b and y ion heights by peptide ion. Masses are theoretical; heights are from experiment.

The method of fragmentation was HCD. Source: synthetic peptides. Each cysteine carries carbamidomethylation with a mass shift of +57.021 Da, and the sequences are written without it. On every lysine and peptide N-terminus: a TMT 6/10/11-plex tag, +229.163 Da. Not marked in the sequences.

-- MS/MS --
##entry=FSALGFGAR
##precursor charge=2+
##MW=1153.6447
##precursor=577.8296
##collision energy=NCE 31
175.119 100 (y1)
377.239 50 (b1)
464.271 25 (b2)
535.308 50 (b3)
648.392 50 (b4)
705.413 100 (b5)
778.421 100 (y8)
852.482 50 (b6)
909.503 50 (b7)
980.540 50 (b8)

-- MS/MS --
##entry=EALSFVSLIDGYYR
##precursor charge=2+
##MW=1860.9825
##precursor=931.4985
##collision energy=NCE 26
175.119 5 (y1)
359.213 13 (b1)
430.250 9 (b2)
543.334 20 (b3)
558.267 100 (y4)
630.366 10 (b4)
777.434 10 (b5)
876.503 17 (b6)
963.535 5 (b7)
986.494 14 (y8)
1076.619 5 (b8)
1085.563 12 (y9)
1189.703 4 (b9)
1232.631 11 (y10)
1304.730 80 (b10)
1319.663 19 (y11)
1503.784 13 (y13)

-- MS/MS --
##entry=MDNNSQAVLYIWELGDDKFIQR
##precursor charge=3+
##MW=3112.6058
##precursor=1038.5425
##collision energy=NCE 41
175.119 50 (y1)
303.178 13 (y2)
361.211 17 (b1)
416.262 11 (y3)
460.798 31 (y5(2+))
476.238 46 (b2)
518.311 15 (y6(2+))
563.330 14 (y4)
590.281 28 (b3)
660.877 6 (y9(2+))
704.323 47 (b4)
791.356 32 (b5)
818.438 9 (y11(2+))
919.414 57 (b6)
920.588 55 (y5)
990.451 100 (b7)
1035.615 30 (y6)
1089.520 52 (b8)
1150.642 8 (y7)
1202.604 25 (b9)
1207.663 15 (y8)
1320.747 13 (y9)
1449.790 12 (y10)
1635.869 8 (y11)